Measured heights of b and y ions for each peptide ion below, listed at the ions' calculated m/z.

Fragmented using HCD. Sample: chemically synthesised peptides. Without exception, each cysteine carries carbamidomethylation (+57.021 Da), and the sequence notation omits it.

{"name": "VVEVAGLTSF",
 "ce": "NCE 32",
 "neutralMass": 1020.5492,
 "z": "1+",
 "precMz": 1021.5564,
 "m_z": [166.086, 199.144, 253.118, 328.187, 354.166, 427.255, 498.292, 555.314, 595.309, 668.398, 694.377, 769.445],
 "h": [4, 37, 8, 100, 9, 26, 19, 32, 4, 12, 2, 4],
 "assignment": ["y1", "b2", "y2", "b3", "y3", "b4", "b5", "b6", "y6", "b7", "y7", "b8"]}

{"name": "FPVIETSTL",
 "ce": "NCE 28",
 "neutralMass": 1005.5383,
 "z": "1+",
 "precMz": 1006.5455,
 "m_z": [233.150, 245.128, 320.182, 344.197, 421.229, 457.281, 550.272, 586.324, 663.356, 687.371, 774.403, 859.477, 875.451],
 "h": [6, 38, 4, 100, 10, 76, 8, 98, 20, 51, 19, 11, 11],
 "assignment": ["y2", "b2", "y3", "b3", "y4", "b4", "y5", "b5", "y6", "b6", "b7", "y8", "b8"]}

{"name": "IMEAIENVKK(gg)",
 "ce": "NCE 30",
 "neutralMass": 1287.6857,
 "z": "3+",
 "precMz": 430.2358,
 "m_z": [245.132, 261.156, 366.206, 374.174, 389.251, 422.748, 445.212, 458.267, 488.319, 522.788, 558.296, 588.308, 602.362, 731.405, 844.489, 915.526, 1044.568],
 "h": [50, 30, 4, 15, 75, 9, 19, 3, 33, 4, 3, 4, 60, 100, 33, 31, 6],
 "assignment": ["b2", "y1", "y5++", "b3", "y2", "y6++", "b4", "y7++", "y3", "y8++", "b5", "y9++", "y4", "y5", "y6", "y7", "y8"]}

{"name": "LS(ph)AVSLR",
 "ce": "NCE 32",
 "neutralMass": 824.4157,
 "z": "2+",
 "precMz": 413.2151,
 "m_z": [175.119, 237.655, 281.090, 288.203, 375.235, 474.303, 545.341, 712.339],
 "h": [44, 7, 7, 12, 100, 62, 66, 10],
 "assignment": ["y1", "y4++", "b2", "y2", "y3", "y4", "y5", "y6"]}

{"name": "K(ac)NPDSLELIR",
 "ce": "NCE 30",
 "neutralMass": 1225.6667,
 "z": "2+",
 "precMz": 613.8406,
 "m_z": [175.119, 285.156, 288.203, 401.287, 471.766, 528.788, 530.330, 643.414, 730.446, 845.473, 942.525, 1056.568],
 "h": [3, 38, 2, 3, 15, 2, 4, 3, 12, 6, 100, 7],
 "assignment": ["y1", "b2", "y2", "y3", "y8++", "y9++", "y4", "y5", "y6", "y7", "y8", "y9"]}